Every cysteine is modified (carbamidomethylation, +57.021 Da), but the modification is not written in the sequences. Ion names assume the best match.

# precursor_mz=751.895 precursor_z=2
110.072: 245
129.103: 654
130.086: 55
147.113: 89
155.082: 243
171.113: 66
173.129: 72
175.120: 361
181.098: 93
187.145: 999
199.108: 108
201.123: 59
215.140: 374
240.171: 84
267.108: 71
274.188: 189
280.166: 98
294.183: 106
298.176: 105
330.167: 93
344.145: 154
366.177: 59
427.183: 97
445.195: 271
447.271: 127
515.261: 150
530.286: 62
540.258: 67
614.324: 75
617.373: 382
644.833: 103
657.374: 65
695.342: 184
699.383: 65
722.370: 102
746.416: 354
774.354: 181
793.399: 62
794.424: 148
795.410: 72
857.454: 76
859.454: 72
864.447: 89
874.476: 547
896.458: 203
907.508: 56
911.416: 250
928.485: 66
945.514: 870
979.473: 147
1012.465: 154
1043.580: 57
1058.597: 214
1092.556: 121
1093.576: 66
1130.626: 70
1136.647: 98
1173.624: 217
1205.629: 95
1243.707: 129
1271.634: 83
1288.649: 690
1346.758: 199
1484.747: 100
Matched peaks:
- 175.120: y1 +R
- 447.271: y4 +SGK
- 617.373: y6 +GL
- 746.416: y7 +E
- 874.476: y8 +Q
- 945.514: y9 +A
- 1058.597: y10 +L
- 1173.624: y11 +D
- 1288.649: y12 +D
- 644.833: y12^2
- 215.140: b2 +TI
- 330.167: b3 +D
- 445.195: b4 +D
- 857.454: y8-17
- 928.485: y9-17
- 1271.634: y12-17
- 427.183: b4-18
- 187.145: a2
- 171.113: internal GL
- 173.129: internal LS-28
- 201.123: internal LS
- 344.145: internal IDD
Possible peptides: {"TIDDLAQEGLSGKR": "99%"}
Modifications: none
Calculated mass: 1501.7736 Da
Bonds covered: 9 of 13
Protein match: Phosphoglycerate kinase (pgk, A0ABY3ZB14)
Stretches of unproven order: T1-I2, G9-L10, S11-K13

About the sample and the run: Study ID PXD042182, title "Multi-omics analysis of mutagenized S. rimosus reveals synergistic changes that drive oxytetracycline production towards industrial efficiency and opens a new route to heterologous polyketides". Species sampled: Streptomyces rimosus subsp. rimosus. The digestion used trypsin. MS used: Q Exactive HF. Multiply charged fragments may be listed at their singly charged m/z, since the data were charge-deconvoluted.